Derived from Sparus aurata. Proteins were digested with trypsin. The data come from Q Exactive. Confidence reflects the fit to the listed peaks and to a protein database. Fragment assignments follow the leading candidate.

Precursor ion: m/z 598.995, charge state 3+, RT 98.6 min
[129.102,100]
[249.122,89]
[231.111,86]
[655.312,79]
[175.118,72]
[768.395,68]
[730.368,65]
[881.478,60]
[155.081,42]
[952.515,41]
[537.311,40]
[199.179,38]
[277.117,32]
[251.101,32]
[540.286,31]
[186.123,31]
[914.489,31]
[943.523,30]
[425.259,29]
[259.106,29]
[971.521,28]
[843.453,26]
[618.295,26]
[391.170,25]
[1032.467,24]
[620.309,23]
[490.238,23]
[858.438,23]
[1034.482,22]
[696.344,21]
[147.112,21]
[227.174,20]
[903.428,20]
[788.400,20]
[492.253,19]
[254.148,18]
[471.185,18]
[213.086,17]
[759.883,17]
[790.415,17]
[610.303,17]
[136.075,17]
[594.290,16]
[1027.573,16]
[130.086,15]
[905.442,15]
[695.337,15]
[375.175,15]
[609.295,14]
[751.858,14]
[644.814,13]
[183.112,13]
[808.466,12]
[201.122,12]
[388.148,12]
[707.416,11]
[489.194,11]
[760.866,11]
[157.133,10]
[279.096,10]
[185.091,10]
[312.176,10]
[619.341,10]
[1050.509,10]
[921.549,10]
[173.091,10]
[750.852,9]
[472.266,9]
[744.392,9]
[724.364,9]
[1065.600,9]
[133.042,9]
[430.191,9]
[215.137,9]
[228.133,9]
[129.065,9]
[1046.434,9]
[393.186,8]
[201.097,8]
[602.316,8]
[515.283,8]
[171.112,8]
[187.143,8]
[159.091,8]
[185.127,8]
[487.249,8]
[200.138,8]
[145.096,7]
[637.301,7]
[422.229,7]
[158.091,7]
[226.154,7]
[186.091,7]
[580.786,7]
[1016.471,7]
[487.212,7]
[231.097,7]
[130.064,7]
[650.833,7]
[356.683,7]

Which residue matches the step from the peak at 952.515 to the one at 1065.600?
For a gap of 113.085, the match is leucine or isoleucine (L/I), with residue mass 113.084.

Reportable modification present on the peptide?
No, none to report.

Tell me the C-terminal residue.
R, that is, arginine.

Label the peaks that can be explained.
y1 (175.12), y2 (312.18), y3 (425.26), y4 (540.29), y5 (655.31), y6 (768.40), y7 (881.48), y8 (952.52), y9 (1065.60), b5 (515.28), b6 (602.32), b7 (730.37), b8 (843.45), b8(2+) (422.23), b9 (914.49), b10 (1027.57), y1-17 (158.09), y5-18 (637.30), b7-18(2+) (356.68), b12-18(2+) (619.34)

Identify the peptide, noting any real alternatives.
KLDASSQLALIDDLHR (prob. 99%)

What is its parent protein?
GCN1 activator of EIF2AK4 (GCN1, A0A671VTA2), residues 2210 to 2225.

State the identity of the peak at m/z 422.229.
That's b8(2+) at m/z 422.229, in other words the first 8 residues (KLDASSQL), charge 2+.

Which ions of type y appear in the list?
y1, y2, y3, y4, y5, y6, y7, y8 and y9.